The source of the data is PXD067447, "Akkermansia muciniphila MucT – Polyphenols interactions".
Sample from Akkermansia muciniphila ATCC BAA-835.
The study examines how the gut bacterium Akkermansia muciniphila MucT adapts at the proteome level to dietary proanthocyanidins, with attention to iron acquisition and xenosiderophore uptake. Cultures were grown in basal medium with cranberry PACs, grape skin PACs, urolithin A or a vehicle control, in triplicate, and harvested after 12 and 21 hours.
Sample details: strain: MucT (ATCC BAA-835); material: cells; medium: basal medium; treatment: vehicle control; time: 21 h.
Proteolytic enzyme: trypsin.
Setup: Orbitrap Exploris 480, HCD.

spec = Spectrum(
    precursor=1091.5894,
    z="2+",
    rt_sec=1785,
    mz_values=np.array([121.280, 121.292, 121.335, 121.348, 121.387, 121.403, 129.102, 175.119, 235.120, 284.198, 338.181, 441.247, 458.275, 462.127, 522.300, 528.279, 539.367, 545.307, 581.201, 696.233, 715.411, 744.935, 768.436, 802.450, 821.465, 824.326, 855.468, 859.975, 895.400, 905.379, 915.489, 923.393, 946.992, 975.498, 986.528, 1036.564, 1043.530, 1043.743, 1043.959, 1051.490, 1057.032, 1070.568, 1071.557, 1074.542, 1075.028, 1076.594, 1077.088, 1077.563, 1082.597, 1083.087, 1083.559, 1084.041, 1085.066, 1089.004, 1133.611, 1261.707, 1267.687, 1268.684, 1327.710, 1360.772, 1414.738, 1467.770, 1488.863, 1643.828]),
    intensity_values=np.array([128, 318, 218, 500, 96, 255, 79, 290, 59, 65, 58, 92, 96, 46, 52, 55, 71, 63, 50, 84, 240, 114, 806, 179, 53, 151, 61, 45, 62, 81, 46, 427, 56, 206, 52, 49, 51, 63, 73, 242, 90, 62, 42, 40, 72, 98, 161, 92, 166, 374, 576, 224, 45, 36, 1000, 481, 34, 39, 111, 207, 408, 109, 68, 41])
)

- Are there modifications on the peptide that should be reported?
  No, none to report.

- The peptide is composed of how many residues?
  Length: 21 residues.

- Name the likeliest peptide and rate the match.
  * GIIVRNDSPMLAAEGISPSVR - 0.99

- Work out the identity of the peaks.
  175.119 is y1; 458.275 is y4; 545.307 is y5; 715.411 is y7; 915.489 is y9; 986.528 is y10; 1327.710 is y13; 1414.738 is y14; 1643.828 is y16; 284.198 is b3; 539.367 is b5; 768.436 is b7; 855.468 is b8; 1083.559 is b10; 1267.687 is b12; 1467.770 is b14; 441.247 is y4-17; 528.279 is y5-17; 1082.597 is prec-18(2+); 1083.087 is prec-17(2+); 1268.684 is b12 13C

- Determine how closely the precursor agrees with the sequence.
  Theoretical m/z = 1091.5861, thus error = +3.1 ppm.

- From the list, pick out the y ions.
  y1, y4, y5, y7, y9, y10, y13, y14 and y16.

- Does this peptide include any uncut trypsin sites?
  1 altogether: after R5.

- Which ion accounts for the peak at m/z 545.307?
  That's y5 at m/z 545.307, in other words the last 5 residues (SPSVR), charge 1+.